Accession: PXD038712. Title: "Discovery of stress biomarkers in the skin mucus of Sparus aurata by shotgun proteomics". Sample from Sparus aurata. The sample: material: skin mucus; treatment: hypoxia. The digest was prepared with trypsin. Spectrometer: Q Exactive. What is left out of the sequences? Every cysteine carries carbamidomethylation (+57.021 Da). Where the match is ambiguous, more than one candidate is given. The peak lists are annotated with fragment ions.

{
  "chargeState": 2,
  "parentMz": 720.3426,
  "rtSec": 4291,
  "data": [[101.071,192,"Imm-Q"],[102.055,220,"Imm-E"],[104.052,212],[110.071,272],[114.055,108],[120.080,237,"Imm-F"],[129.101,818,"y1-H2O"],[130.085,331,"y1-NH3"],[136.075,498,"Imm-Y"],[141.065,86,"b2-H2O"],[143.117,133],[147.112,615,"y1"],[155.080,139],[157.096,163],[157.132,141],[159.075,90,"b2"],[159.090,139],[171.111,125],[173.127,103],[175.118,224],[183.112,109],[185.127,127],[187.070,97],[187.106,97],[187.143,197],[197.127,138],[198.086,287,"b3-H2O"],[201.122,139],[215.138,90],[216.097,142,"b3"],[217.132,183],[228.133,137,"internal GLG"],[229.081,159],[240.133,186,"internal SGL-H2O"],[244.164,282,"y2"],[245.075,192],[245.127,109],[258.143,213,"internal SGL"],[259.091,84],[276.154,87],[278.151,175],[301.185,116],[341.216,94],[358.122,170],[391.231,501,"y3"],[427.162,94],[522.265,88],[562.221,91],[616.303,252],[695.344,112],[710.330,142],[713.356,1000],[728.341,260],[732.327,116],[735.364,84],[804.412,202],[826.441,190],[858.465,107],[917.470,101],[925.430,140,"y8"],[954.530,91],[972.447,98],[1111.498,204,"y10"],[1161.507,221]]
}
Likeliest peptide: ASGLGEGDYQAFPK, probability 0.99
Elemental formula: C64H94N16O22 | Precursor mass error: -1.5 ppm | Intensity explained: 41% | Bond coverage: 7 of 13 | Taxon: Sparus aurata